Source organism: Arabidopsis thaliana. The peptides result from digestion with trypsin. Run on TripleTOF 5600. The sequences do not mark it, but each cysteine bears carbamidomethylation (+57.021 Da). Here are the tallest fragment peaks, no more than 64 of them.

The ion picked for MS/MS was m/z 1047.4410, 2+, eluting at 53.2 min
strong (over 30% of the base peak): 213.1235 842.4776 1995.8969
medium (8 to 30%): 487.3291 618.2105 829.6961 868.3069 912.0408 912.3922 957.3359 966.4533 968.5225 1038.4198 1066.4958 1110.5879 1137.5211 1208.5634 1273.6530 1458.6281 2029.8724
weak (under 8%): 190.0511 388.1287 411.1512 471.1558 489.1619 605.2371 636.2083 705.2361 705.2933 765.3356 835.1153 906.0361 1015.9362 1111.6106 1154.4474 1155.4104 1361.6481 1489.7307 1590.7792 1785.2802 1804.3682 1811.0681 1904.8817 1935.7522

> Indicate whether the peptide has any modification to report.
Yes, the peptide is modified: acetylation on the N-terminus, oxidation on M1 and phosphorylation on S11.

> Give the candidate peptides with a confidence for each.
1. [+42.0106]-M[+15.9949]ESTESYAAGS[+79.9663]PEELAKR, probability 99%

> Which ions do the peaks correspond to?
b1 at 190.0511, y4 at 487.3291, b4-H2O at 489.1619, b5-H2O at 618.2105, b5 at 636.2083, b6-H2O at 705.2361, y7 at 842.4776, b7-H2O at 868.3069, b8 at 957.3359, y9-H3PO4 at 968.5225, parent-H2O^2 at 1038.4198, y9 at 1066.4958, y11-H3PO4 at 1110.5879, y10 at 1137.5211, b11-H3PO4 at 1154.4474, y11 at 1208.5634, y12-H3PO4 at 1273.6530, y13 at 1458.6281, y14-H3PO4 at 1489.7307, y15-H3PO4 at 1590.7792

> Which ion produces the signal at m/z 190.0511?
The signal at m/z 190.0511 corresponds to b1, namely the first residue (M), charge 1+.

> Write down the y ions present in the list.
y4, y7, y9, y10, y11 and y13.

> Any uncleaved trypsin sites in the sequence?
No cut occurred after K17, so the count is 1.

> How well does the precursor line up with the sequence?
Calc. m/z 1047.4403, error +0.7 ppm.